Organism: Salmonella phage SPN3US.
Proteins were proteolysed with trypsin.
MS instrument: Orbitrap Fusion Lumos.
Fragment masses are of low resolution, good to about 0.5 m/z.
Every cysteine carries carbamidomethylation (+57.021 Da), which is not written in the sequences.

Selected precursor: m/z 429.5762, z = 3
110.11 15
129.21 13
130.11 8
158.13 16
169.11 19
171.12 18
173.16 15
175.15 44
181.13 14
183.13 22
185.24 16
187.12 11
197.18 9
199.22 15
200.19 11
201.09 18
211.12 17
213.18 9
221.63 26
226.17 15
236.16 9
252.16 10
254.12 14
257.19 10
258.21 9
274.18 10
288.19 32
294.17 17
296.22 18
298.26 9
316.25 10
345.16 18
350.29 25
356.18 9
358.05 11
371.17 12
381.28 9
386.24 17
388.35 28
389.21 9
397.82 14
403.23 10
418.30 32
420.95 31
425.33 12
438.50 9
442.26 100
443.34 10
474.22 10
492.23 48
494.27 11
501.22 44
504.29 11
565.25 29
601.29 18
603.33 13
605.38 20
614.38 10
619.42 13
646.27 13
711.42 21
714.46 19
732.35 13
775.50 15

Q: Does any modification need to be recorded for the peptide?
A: Yes, the peptide carries oxidation on M8.

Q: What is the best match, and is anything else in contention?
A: ISLPTPIM[+15.9949]SGVR [0.99]

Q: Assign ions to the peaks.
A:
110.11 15 ?
129.21 13 ?
130.11 8 ?
158.13 16 ?
169.11 19 ?
171.12 18 ?
173.16 15 a(2)
175.15 44 y(1)
181.13 14 ?
183.13 22 b(2)-H2O
185.24 16 ?
187.12 11 ?
197.18 9 ?
199.22 15 ?
200.19 11 ?
201.09 18 b(2)
211.12 17 ?
213.18 9 ?
221.63 26 ?
226.17 15 ?
236.16 9 ?
252.16 10 ?
254.12 14 ?
257.19 10 ?
258.21 9 ?
274.18 10 y(2)
288.19 32 ?
294.17 17 ?
296.22 18 b(3)-H2O or b(6)-H2O++
298.26 9 ?
316.25 10 ?
345.16 18 ?
350.29 25 ?
356.18 9 ?
358.05 11 ?
371.17 12 ?
381.28 9 ?
386.24 17 ?
388.35 28 y(7)++
389.21 9 ?
397.82 14 ?
403.23 10 ?
418.30 32 y(4)
420.95 31 ?
425.33 12 ?
438.50 9 ?
442.26 100 ?
443.34 10 ?
474.22 10 ?
492.23 48 ?
494.27 11 b(5)-H2O
501.22 44 ?
504.29 11 ?
565.25 29 y(5)
601.29 18 ?
603.33 13 ?
605.38 20 ?
614.38 10 ?
619.42 13 ?
646.27 13 ?
711.42 21 ?
714.46 19 ?
732.35 13 ?
775.50 15 y(7)

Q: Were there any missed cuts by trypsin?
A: No, none.

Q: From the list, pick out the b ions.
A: b2.

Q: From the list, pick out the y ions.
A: y1, y2, y4, y5 and y7.

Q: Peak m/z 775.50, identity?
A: The peak at m/z 775.50 comes from y(7), that is, the last 7 residues (PIMSGVR), charge 1+.